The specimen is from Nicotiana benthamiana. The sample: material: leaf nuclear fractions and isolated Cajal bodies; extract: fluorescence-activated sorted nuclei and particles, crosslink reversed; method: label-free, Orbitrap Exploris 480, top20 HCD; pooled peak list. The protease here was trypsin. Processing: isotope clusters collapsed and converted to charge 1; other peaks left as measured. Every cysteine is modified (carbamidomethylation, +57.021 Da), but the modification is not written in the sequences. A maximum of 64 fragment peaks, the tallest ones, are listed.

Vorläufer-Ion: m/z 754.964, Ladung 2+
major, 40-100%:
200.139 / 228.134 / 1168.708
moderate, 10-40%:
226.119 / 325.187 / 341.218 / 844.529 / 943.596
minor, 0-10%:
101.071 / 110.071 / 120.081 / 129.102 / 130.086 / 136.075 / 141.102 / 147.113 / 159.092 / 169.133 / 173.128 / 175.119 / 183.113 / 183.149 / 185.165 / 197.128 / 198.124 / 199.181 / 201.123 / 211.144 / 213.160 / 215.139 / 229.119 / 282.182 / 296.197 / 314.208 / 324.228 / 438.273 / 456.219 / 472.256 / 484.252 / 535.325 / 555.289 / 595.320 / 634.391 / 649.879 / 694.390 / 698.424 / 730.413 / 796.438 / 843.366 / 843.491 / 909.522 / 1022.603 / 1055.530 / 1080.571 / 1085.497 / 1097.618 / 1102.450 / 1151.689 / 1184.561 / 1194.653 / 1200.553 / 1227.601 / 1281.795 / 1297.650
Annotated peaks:
m/z 1168.708: y10
m/z 228.134: b2
m/z 200.139: a2
m/z 844.529: y7
m/z 226.119: int PQ
m/z 341.218: b3
m/z 325.187: int PQV
m/z 943.596: y8
m/z 1281.795: y11
m/z 211.144: int IP
m/z 183.149: int IP-CO
m/z 120.081: immonium F
m/z 324.228: int IIP
m/z 1022.603: b9
m/z 698.424: int PLFNIL
m/z 1151.689: y10-NH3
m/z 197.128: int VP
m/z 147.113: y1
m/z 169.133: int VP-CO
m/z 129.102: y1-H2O
m/z 634.391: y5
m/z 472.256: int PLFN
m/z 438.273: b4
m/z 535.325: int PQVPL
m/z 130.086: y1-NH3
m/z 101.071: immonium Q
m/z 198.124: int PQ-CO
Best match: NIIPQVPLFNILK (confident, 99%)
Modified residues: none | Chemical formula: C73H121N17O17 | Matched intensity: 79% | Bonds covered: 8 of 12 | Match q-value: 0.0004 | Neutral mass: 1507.913 Da